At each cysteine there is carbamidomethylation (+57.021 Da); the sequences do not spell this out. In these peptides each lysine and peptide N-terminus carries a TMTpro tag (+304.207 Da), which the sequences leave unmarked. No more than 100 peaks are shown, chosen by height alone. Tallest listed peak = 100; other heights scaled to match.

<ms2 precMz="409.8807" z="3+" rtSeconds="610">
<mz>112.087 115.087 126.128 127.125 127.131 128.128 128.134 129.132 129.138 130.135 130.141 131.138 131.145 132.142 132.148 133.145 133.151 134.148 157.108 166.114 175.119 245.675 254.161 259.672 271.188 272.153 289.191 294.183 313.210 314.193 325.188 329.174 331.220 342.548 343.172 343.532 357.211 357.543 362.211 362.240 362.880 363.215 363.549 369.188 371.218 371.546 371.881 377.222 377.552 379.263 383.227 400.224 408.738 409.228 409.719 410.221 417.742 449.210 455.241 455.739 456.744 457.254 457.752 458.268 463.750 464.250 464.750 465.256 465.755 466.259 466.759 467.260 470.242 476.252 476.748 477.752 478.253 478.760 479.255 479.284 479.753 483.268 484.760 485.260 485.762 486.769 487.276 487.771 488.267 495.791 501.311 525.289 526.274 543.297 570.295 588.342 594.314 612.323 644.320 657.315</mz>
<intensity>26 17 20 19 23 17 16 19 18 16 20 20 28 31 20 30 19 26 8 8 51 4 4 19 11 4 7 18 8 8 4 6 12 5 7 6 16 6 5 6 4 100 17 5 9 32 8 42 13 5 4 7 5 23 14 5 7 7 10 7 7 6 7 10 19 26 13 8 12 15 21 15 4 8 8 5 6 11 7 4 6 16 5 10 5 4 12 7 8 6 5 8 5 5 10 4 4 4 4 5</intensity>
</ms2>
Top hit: GRS(ph)PDRR
Reliability: 99%
Other contenders: nothing close
Modifications: phosphorylation on S3
Elemental formula: C40[13C]7H84N17[15N]2O17P
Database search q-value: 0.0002
Protein's organism: Homo sapiens
Residues whose order the peaks leave open: P4-D5
Fragment matches:
ion	m/z
y1 +R	175.119
y2 +R	331.220
y2(2+)	166.114
y4 +PD	543.297
y4(2+)	272.153
b1 +G	362.240
b2(2+) +R	259.672
b3(2+) +S(ph)	343.172
b5(2+) +PD	449.210
y1-18	157.108
y2-18	313.210
y2-17	314.193
y4-18	525.289
y4-17	526.274
y5-98	612.323
b2-17	501.311
b3-98(2+)	294.183
b5-98(2+)	400.224
prec-98(3+)	377.222
internal-PDR	369.188
imm R-17	112.087
reporter	126.128
reporter	127.125
reporter	127.131
reporter	128.128
reporter	128.134
reporter	129.132
reporter	129.138
reporter	130.135
reporter	130.141
reporter	131.138
reporter	131.145
reporter	132.142
reporter	132.148
reporter	133.145
reporter	133.151
reporter	134.148

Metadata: The biological source of the sample is Homo sapiens. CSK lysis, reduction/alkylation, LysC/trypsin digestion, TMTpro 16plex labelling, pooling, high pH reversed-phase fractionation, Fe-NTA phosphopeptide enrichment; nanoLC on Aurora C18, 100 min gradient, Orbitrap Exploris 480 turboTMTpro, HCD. Experimental condition: strain: HEC-50B; material: cells; time: 12 days culture; extract: phosphopeptides (Fe-NTA enrichment); mixed conditions: wild type and MAPK14 knockout, 2D monolayer and 3D spheroid; fraction: 1. The protease used was trypsin. Data were collected with HCD fragmentation on Orbitrap Exploris 480.